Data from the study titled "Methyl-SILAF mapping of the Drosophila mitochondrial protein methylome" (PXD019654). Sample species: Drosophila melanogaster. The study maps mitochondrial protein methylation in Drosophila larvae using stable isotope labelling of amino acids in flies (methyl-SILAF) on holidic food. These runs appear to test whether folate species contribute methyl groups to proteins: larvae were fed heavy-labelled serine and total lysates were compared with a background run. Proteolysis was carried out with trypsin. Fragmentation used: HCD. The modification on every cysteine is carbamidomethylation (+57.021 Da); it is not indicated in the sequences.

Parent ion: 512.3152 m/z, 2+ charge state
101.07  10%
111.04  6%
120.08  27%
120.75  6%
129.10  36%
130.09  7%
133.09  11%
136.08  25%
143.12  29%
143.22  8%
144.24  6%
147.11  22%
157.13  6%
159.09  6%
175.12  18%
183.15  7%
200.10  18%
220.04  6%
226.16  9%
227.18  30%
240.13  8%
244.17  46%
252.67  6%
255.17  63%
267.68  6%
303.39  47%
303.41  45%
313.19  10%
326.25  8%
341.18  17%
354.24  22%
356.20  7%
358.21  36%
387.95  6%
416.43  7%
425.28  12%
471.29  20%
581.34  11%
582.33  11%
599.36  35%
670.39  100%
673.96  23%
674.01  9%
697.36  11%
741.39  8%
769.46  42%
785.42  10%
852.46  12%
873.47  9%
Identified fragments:
147.11 → y1 +K
244.17 → y2 +P
358.21 → y3 +N
471.29 → y4 +I
599.36 → y5 +Q
670.39 → y6 +A
769.46 → y7 +V
255.17 → b2 +(fo)-LI
354.24 → b3 +V
425.28 → b4 +A
129.10 → y1-18
130.09 → y1-17
226.16 → y2-18
341.18 → y3-17
582.33 → y5-17
227.18 → a2
326.25 → a3
200.10 → internal-AQ
313.19 → internal-AQI
356.20 → internal-QIN
101.07 → Imm-Q
Candidates: {"(fo)-LIVAQINPK": "90%"}
PTMs: formylation on the N-terminus; Molecular formula: C47H82N12O13; Mass error: +3.3 ppm; Explained intensity: 60%; Bond coverage: 7 of 8; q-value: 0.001